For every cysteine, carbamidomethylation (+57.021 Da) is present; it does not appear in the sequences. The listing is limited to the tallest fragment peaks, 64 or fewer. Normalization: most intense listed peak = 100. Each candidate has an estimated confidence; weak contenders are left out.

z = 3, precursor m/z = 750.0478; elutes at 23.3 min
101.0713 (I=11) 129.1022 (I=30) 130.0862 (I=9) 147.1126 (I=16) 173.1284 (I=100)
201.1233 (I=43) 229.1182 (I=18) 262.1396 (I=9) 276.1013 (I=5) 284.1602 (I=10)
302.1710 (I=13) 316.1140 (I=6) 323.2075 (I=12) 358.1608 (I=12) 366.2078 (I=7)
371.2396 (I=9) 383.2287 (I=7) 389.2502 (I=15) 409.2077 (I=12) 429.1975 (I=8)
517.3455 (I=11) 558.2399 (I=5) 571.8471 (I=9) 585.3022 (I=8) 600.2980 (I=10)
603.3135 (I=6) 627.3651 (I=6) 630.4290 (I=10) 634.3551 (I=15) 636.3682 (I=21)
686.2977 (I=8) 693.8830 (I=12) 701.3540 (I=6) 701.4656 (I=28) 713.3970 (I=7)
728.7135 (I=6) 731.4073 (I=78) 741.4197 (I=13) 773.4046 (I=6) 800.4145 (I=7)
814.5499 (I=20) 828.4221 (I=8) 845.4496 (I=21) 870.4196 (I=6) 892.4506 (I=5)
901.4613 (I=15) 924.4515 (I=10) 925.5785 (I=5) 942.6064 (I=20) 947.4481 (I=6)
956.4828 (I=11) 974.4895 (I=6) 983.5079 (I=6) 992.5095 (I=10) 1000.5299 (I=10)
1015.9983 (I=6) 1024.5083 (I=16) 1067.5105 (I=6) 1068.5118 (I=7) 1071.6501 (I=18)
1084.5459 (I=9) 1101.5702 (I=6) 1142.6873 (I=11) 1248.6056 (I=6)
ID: TVTVKEDQVM[Oxidation]QQNPPKFDK
Probability: 99%
PTMs: oxidation on M10; Molecular formula: C97H158N26O33S; Theoretical neutral mass: 2247.1205 Da; Explained intensity: 62%; Cleavages seen: 13 of 18; Protein: Myosin-7 (MYH7, P12883)
Ions assigned:
imm(Q): 101.07
y1-H2O: 129.10
y1-NH3: 130.09
y1: 147.11
a2: 173.13
b2: 201.12
y2: 262.14
internal M[Oxidation]Q: 276.10
b3-H2O: 284.16
b3: 302.17
internal PPK: 323.21
y6++: 366.21
b4-H2O: 383.23
y3: 409.21
internal PPKFD: 585.30
y5: 634.36
y6-H2O: 713.40
precursor-CH4SO+++: 728.71
y6: 731.41
b7: 773.40
y7-NH3: 828.42
y7: 845.45
y15-CH4SO++: 892.45
b8: 901.46
y15++: 924.45
y8-NH3: 956.48
b9-NH3: 983.51
y17-CH4SO++: 992.51
b9: 1000.53
y17-NH3++: 1016.00
y17++: 1024.51
y9-NH3: 1084.55
y9: 1101.57
y10: 1248.61
Another precursor seems to contribute: LDEAEQLALKGGKK [z=2] - b2 229.12, b3 358.16, y4 389.25, b4 429.20, y5 517.35, b5 558.24, y6 630.43, b6 686.30, y7 701.47, y8 814.55, b8 870.42, y9 942.61, y10 1071.65, y11 1142.69

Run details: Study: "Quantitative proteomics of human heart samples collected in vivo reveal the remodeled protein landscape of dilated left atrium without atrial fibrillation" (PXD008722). The sample was obtained from Homo sapiens. Recorded for this sample: material: right atrium biopsy; clinical group: mitral valve regurgitation; fraction: 11. Enzyme used for proteolysis: trypsin. MS instrument: Q Exactive | fragmentation: HCD.